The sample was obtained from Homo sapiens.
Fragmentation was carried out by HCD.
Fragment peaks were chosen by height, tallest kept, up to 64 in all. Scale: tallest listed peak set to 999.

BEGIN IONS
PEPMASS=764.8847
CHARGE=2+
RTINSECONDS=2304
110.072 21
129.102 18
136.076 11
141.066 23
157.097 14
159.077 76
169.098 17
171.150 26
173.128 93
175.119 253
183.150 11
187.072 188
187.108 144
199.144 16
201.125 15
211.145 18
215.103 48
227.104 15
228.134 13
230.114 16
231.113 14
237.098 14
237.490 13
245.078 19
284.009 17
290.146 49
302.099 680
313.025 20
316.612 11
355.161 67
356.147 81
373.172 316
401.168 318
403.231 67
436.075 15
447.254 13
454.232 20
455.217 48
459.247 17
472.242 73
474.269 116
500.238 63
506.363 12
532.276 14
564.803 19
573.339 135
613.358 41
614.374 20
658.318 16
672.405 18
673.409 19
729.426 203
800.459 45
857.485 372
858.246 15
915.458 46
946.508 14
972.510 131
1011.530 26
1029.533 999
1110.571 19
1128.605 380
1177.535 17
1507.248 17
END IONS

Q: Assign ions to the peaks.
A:
175.119  y1
290.146  y2
403.231  y3
474.269  y4
573.339  y5
672.405  y6
729.426  y7
800.459  y8
857.485  y9
972.510  y10
1029.533  y11
1128.605  y12
564.803  y12²⁺
187.072  b2
302.099  b3
401.168  b4
500.238  b5
1011.530  y11-H2O
159.077  a2
373.172  a4
472.242  a5
129.102  internal VG-CO
157.097  internal VG
171.150  internal VV-CO
187.108  internal DV-CO
199.144  internal VV
215.103  internal DV
228.134  internal AGV
245.078  internal ED

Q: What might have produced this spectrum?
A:
  GEDVVGDGAGVVALDR (99%)

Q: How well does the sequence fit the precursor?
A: +1.3 ppm, based on a calculated m/z of 764.8837.

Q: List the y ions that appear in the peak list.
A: y1, y2, y3, y4, y5, y6, y7, y8, y9, y10, y11 and y12.

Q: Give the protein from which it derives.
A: Thyroid receptor-interacting protein 6 (TRIP6, Q15654), residues 283 to 298.